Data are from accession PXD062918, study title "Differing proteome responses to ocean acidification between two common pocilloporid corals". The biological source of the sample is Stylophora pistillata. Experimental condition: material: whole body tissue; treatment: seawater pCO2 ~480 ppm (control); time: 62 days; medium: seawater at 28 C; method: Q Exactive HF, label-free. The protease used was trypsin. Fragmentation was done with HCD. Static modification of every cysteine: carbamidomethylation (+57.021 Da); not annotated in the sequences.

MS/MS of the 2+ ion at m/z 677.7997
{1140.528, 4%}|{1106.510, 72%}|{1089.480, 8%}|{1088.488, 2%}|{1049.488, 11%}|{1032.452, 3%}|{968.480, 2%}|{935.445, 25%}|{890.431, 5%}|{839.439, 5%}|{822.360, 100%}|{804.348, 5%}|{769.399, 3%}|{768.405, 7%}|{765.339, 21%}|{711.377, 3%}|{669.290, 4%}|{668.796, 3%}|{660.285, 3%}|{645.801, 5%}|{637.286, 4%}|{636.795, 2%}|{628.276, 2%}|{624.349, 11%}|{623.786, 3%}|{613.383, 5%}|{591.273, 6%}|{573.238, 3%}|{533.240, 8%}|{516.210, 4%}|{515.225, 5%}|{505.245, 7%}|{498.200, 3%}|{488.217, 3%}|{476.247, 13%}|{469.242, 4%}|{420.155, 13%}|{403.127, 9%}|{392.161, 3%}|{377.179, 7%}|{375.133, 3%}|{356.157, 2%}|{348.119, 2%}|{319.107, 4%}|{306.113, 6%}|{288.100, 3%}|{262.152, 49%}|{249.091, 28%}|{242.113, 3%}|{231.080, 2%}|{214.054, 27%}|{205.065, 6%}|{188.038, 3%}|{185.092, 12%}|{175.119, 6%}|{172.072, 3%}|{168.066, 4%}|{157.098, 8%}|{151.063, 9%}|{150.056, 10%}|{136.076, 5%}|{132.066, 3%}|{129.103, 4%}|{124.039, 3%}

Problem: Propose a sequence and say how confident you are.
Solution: TM(ox)GNLGSSDVDSR [firm, 99%]

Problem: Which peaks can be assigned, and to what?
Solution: {"175.119": "y1", "262.152": "y2", "377.179": "y3", "476.247": "y4", "591.273": "y5", "765.339": "y7", "822.360": "y8", "935.445": "y9", "1049.488": "y10", "1106.510": "y11", "249.091": "b2", "306.113": "b3", "420.155": "b4", "533.240": "b5", "804.348": "y8-H2O", "1032.452": "y10-NH3", "1089.480": "y11-NH3", "185.092": "b2-CH4SO", "231.080": "b2-H2O", "242.113": "b3-CH4SO", "288.100": "b3-H2O", "356.157": "b4-CH4SO", "403.127": "b4-NH3", "469.242": "b5-CH4SO", "515.225": "b5-H2O", "516.210": "b5-NH3", "573.238": "b6-NH3", "392.161": "a4", "505.245": "a5", "645.801": "precursor-CH4SO^2+", "668.796": "precursor-H2O^2+", "669.290": "precursor-NH3^2+", "172.072": "internal GN", "205.065": "internal M(ox)G", "319.107": "internal M(ox)GN"}

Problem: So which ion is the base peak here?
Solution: The ion y8 accounts for m/z 822.360: the last 8 residues (GSSDVDSR), charge 1+.

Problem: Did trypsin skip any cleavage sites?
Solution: Zero missed sites.

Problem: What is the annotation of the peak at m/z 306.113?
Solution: m/z 306.113 is due to b3, that is, the first 3 residues (TMG), charge 1+.